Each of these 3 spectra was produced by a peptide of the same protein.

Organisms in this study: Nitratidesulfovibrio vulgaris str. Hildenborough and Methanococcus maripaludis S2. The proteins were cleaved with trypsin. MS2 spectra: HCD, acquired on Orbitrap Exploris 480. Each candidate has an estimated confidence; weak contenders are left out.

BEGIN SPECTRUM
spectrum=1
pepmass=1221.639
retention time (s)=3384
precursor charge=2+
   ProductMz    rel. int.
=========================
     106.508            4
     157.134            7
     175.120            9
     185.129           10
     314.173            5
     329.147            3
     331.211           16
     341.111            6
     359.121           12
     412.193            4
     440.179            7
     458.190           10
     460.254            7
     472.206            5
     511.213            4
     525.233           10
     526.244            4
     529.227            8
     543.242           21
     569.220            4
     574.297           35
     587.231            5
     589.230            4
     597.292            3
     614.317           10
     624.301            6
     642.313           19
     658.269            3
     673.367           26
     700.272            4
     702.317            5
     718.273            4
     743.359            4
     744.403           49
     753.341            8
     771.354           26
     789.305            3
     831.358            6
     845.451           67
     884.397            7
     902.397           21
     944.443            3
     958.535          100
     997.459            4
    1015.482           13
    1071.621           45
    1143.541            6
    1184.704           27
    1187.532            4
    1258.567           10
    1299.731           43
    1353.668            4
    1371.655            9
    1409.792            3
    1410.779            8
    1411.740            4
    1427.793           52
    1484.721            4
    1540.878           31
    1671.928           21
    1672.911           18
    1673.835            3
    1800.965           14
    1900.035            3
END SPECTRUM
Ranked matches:
1) ALEGGDVEMLQDLILTAVNEGVR [99%]
Matched peaks: 958.54: y9, 845.45: y8, 1427.79: y13, 744.40: y7, 1071.62: y10, 1299.73: y12, 574.30: y5, 1540.88: y14, 1184.70: y11, 771.35: b8, 673.37: y6, 902.40: b9, 543.24: b6, 1671.93: y15, 642.31: b7, 331.21: y3, 1800.97: y16, 1015.48: b10, 359.12: internal EGGD, 525.23: b6-H2O, 1258.57: b12, 614.32: a7, 185.13: b2, 175.12: y1, 1371.66: b13, 753.34: b8-H2O, 460.25: y4, 157.13: a2, 624.30: b7-H2O, 1143.54: b11, 314.17: b3, 743.36: a8, 1409.79: y13-H2O, 1900.04: y17, 329.15: internal GGDV

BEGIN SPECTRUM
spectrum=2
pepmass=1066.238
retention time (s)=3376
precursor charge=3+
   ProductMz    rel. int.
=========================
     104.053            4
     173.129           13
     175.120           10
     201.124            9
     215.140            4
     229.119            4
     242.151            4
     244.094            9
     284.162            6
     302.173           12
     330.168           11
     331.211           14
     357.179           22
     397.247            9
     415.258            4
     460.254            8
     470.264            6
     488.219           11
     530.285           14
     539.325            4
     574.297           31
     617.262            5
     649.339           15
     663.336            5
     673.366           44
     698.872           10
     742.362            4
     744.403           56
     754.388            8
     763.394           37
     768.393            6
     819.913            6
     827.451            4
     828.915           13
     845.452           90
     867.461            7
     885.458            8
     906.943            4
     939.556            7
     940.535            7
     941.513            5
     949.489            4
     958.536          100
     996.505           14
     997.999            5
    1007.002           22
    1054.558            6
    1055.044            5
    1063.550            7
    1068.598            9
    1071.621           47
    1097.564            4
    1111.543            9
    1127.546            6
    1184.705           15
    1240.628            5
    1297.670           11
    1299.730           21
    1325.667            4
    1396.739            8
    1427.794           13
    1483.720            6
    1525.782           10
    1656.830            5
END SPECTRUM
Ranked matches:
1) SITIDPKALEGGDVEMLQDLILTAVNEGVR [99%]
Matched peaks: 958.54: y9, 845.45: y8, 744.40: y7, 1071.62: y10, 673.37: y6, 763.39: b15(2+), 574.30: y5, 357.18: internal LQD, 1007.00: b19(2+), 1299.73: y12, 649.34: b13(2+), 1184.71: y11, 530.29: b5, 331.21: y3, 828.92: b16(2+), 173.13: a2, 1427.79: y13, 302.17: b3, 330.17: internal TID, 1297.67: b13, 488.22: internal MLQD, 175.12: y1, 1525.78: b15, 698.87: b14(2+), 1068.60: b10, 201.12: b2, 244.09: internal QD, 397.25: b4-H2O, 885.46: b17(2+), 1396.74: b14, 460.25: y4, 754.39: b15-H2O(2+), 939.56: b9, 1063.55: b20(2+), 284.16: b3-H2O, 819.91: b16-H2O(2+), 470.26: internal LQDL, 941.51: y9-NH3, 998.00: b19-H2O(2+), 1656.83: b16, 104.05: Imm-M, 415.26: b4, 242.15: internal LQ, 949.49: b18(2+), 229.12: internal ID, 539.33: internal PKALE, 215.14: internal IT

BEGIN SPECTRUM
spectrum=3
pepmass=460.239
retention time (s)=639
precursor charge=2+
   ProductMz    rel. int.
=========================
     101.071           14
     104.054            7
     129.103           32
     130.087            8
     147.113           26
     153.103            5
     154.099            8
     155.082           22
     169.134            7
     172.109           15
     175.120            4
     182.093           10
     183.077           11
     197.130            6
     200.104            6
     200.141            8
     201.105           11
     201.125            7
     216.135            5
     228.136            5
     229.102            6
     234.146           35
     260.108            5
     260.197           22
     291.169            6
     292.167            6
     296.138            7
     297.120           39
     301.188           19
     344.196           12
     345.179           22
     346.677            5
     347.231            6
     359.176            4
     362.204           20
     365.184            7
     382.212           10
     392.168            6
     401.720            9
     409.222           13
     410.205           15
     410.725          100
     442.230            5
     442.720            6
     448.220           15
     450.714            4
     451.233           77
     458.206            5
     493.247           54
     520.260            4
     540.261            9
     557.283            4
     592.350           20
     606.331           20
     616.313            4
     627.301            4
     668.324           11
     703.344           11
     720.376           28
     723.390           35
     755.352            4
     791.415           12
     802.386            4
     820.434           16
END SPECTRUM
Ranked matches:
1) QANLMQSK [99%]
Matched peaks: 451.23: parent-H2O(2+), 493.25: y4, 297.12: b3-NH3, 234.15: y2, 129.10: y1-H2O, 720.38: y6, 147.11: y1, 345.18: y3-NH3, 606.33: y5, 362.20: y3, 410.21: b4-NH3, 172.11: a2, 101.07: a1, 409.22: b4-H2O, 791.42: y7, 344.20: y3-H2O, 183.08: b2-NH3, 668.32: b6-H2O, 703.34: y6-NH3, 182.09: b2-H2O, 540.26: b5-H2O, 130.09: y1-NH3, 200.14: internal NL-CO, 104.05: Imm-M, 296.14: b3-H2O, 200.10: b2, 260.11: internal MQ, 228.14: internal NL, 216.14: y2-H2O, 755.35: b7-H2O, 359.18: internal NLM

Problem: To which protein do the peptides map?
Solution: Nucleoid-associated protein DVU_3199 (DVU_3199, Q725L4, Nitratidesulfovibrio vulgaris).

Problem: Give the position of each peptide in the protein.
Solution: QANLMQSK (10-17), SITIDPKALEGGDVEMLQDLILTAVNEGVR (51-80), ALEGGDVEMLQDLILTAVNEGVR (58-80).

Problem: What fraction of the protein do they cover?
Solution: That is 38 of 103 residues, so 37%.